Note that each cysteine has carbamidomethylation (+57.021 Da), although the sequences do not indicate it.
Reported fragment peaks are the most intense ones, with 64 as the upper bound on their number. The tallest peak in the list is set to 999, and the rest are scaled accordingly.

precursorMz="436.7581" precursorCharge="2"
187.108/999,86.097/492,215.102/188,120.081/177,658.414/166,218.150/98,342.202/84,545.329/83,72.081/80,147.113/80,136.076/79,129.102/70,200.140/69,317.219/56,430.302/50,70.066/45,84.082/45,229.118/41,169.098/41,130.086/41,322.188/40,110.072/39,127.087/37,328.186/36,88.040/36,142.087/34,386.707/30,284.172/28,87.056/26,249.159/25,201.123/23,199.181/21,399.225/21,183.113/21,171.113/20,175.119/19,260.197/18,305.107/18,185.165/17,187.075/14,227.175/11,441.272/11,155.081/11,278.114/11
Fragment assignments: y1 +K 147.113; y2 +A 218.150; y3 +V 317.219; y4 +I 430.302; y5 +D 545.329; y6 +L 658.414; b2 +DV 215.102; b3 +L 328.186; y1-H2O 129.102; y1-NH3 130.086; y2-H2O 200.140; y2-NH3 201.123; a1 88.040; a2 187.108; internal VA 171.113; internal LD 229.118; internal LDI 342.202; internal DIVA 399.225; internal VLDI 441.272; immonium V 72.081; immonium K-NH3 84.082; immonium L/I 86.097
Best hit: DVLDIVAK - secure, 99%
Modified residues: none; Mass error: +0.2 ppm; Bond coverage: 6 of 7; From protein: Alcohol dehydrogenase (PSYICH_LOCUS13009, A0A9P0GIU0); Residues: 199-206; Observed mass: 871.502 Da; Order not fixed by the main ion series: D1-V2

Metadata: The sample analysed here came from Psylliodes chrysocephalus. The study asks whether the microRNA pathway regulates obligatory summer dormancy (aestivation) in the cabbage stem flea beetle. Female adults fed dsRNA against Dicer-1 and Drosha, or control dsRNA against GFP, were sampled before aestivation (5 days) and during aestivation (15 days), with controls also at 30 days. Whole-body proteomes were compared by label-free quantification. Recorded for this sample: material: whole body, adult females (pool of 4). The protease used was trypsin. Fragment spectra were generated by HCD and measured on Q Exactive.